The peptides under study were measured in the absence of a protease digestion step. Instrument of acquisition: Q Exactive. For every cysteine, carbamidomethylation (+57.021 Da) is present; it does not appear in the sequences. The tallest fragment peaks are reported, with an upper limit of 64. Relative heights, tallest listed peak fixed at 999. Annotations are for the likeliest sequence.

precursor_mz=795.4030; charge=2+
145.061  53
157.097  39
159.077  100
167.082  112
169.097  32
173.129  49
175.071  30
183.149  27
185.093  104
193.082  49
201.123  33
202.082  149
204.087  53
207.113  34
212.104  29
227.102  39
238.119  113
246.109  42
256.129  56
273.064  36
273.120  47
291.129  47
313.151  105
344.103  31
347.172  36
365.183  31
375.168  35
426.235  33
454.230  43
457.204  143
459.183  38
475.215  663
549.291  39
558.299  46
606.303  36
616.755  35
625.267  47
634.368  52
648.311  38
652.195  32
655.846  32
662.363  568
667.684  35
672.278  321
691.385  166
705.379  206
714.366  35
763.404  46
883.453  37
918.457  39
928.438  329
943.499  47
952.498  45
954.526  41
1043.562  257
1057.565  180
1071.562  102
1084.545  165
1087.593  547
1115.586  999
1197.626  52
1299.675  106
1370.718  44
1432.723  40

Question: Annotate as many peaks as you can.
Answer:
- y4, 291.13
- y6 +PS, 475.22
- y11, 928.44
- y12 +R, 1084.55
- y13 +L, 1197.63
- b2 +SA, 159.08
- b3 +S, 246.11
- b6 +FLR, 662.36
- b9 +PPS, 943.50
- b11 +TA, 1115.59
- b11²⁺, 558.30
- b13 +PS, 1299.68
- b14 +A, 1370.72
- b15²⁺ +G, 714.37
- y2-H2O, 145.06
- y3-H2O, 202.08
- y4-H2O, 273.12
- y6-H2O, 457.20
- b4-H2O, 375.17
- b11-H2O²⁺, 549.29
- a6, 634.37
- a11, 1087.59
- internal PS-CO, 157.10
- internal PS-H2O, 167.08
- internal AP, 169.10
- internal PS, 185.09
- internal APS-H2O, 238.12
- internal APS, 256.13
- internal PSAG, 313.15
- internal PPSTA, 454.23

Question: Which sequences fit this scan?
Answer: SASFLRPPSTAPSAGGS
How sure: firm

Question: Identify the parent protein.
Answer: Protein turtle homolog A (Igsf9, Q05BQ1, Mus musculus), residues 1030 to 1046.

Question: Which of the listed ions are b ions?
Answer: b2, b3, b6, b9, b11, b13, b14 and b15.

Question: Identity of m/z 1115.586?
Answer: m/z 1115.586 is identified as b11, representing the first 11 residues (SASFLRPPSTA), charge 1+.